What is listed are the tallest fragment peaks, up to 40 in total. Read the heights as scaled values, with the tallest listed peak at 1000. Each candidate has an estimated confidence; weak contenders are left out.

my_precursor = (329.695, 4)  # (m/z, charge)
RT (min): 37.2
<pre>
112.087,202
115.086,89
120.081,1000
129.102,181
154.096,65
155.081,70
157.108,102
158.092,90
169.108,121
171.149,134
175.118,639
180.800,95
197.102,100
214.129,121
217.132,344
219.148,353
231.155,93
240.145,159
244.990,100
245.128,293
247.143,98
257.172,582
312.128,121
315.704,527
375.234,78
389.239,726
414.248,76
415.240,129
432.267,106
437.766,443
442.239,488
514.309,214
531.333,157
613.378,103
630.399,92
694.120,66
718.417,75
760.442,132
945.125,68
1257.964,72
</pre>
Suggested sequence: RGDLPFVVTRR [99%]
Modified residues: none
Chemical formula: C58H98N20O15
Intensity explained: 76%
Backbone bonds with an ion: 7 of 10
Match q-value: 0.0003
Source protein: Myosin-9 (Myh9, Q8VDD5)
Measured neutral mass: 1314.751 Da
Fragment annotation: 175.118 y(1); 432.267 y(3); 531.333 y(4); 630.399 y(5); 315.704 y(5)++; 389.239 y(6)++; 437.766 y(7)++; 214.129 b(2); 442.239 b(4); 157.108 y(1)-H2O; 158.092 y(1)-NH3; 415.240 y(3)-NH3; 514.309 y(4)-NH3; 613.378 y(5)-NH3; 760.442 y(6)-NH3; 197.102 b(2)-NH3; 312.128 b(3)-NH3; 217.132 internal-PF-CO; 219.148 internal-FV-CO; 245.128 internal-PF; 247.143 internal-FV; 112.087 imm(R-NH3); 120.081 imm(F)

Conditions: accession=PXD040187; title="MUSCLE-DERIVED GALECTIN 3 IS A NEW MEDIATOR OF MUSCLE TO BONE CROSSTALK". This sample is of Mus musculus origin. The study asks whether galectin-3 released by differentiating or mechanically strained muscle cells acts as a myokine that impairs osteoblast differentiation. Proteomics covered secretomes of differentiating C2C12 myoblasts and lysates of MC-3T3 osteoblast progenitors differentiated for 0 or 3 days with or without recombinant galectin-3. Cell proteins acetone-precipitated, dissolved in urea, trypsin-digested, reduced with DTT, alkylated with IAA, C18 cleanup; C18 Hypersil Gold 90 min gradient; Q Exactive DDA top7, CID with ion-trap fragment spectra; spectral counting. Proteolysis was carried out with trypsin. The instrument in this experiment was Q Exactive.